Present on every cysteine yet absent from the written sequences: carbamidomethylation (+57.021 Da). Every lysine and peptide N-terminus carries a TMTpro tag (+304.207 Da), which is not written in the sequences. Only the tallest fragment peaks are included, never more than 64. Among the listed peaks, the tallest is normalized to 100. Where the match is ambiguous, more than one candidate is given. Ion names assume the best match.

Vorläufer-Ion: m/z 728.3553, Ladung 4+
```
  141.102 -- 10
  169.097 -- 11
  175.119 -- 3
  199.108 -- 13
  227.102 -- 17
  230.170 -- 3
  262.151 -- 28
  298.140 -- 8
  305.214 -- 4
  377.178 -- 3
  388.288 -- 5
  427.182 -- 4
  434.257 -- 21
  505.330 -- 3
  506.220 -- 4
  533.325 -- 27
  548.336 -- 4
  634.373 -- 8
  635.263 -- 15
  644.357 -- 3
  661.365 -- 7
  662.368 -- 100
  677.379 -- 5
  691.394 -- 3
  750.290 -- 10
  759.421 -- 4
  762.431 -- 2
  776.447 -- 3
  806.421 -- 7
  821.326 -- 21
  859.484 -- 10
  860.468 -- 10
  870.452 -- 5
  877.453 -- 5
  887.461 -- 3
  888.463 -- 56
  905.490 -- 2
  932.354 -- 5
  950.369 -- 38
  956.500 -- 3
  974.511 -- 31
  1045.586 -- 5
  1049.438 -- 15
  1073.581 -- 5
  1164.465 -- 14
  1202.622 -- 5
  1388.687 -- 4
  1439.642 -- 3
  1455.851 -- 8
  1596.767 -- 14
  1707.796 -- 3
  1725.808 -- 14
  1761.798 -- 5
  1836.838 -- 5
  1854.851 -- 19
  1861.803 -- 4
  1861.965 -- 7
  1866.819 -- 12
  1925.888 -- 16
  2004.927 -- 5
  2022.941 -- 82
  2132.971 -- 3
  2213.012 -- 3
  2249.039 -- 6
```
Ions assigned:
m/z 175.12: y1 +R
m/z 262.15: y2 +S
m/z 377.18: y3 +D
m/z 506.22: y4 +E
m/z 635.26: y5 +E
m/z 750.29: y6 +D
m/z 821.33: y7 +A
m/z 950.37: y8 +E
m/z 1049.44: y9 +V
m/z 1164.47: y10 +D
m/z 1596.77: y11 +K
m/z 1725.81: y12 +E
m/z 1854.85: y13 +E
m/z 1925.89: y14 +A
m/z 2022.94: y15 +P
m/z 2249.04: y17 +PE
m/z 434.26: b1 +E
m/z 533.33: b2 +V
m/z 662.37: b3 +E
m/z 759.42: b4 +P
m/z 888.46: b5 +E
m/z 1861.97: b11
m/z 932.35: y8-H2O
m/z 1707.80: y12-H2O
m/z 1836.84: y13-H2O
m/z 2004.93: y15-H2O
m/z 644.36: b3-H2O
m/z 870.45: b5-H2O
m/z 505.33: a2
m/z 634.37: a3
m/z 860.47: a5
m/z 141.10: int PA-CO
m/z 169.10: int PA
m/z 199.11: int EP-CO
m/z 227.10: int EP
m/z 298.14: int EPA
m/z 427.18: int EPAE
m/z 548.34: int KD
m/z 677.38: int EKD
m/z 691.39: int EEK
m/z 762.43: int AEEK
m/z 776.45: int EKDV
m/z 806.42: int EEKD
m/z 859.48: int PAEEK
m/z 974.51: int PAEEKD
m/z 305.21: cleaved tag
Matches:
1. EVEPEPAEEKDVEADEEDSR: near certain, 99%
Modifications: only the fixed ones; Share of listed intensity explained: 89%; Bond coverage: 19 of 19; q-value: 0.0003; From protein: Eukaryotic translation initiation factor 2 subunit 2 (Eif2s2, A6KI11); Protein positions: 43-62; Species: Rattus norvegicus; Residues the ladder does not order: none

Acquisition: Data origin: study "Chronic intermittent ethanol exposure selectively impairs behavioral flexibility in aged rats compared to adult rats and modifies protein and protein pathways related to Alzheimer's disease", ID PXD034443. Sample origin: Rattus norvegicus. Peptides were produced with trypsin as the protease. The measurements were made on Q Exactive HF.